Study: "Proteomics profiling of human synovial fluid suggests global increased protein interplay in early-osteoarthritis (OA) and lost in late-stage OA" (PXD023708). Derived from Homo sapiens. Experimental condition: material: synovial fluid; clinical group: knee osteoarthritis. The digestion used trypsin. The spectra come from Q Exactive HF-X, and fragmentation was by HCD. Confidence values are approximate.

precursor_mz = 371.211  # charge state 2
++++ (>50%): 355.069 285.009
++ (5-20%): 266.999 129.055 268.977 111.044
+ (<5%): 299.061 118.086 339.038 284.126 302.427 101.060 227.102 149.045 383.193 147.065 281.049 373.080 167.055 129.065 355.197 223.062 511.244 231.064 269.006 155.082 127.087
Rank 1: GPEVQLV - 80%; something else - 20%
Precursor neutral mass: 740.407 Da
Assigned peaks:
- 118.086: y1
- 127.087: a2
- 155.082: b2
- 284.126: b3
- 355.197: a4
- 383.193: b4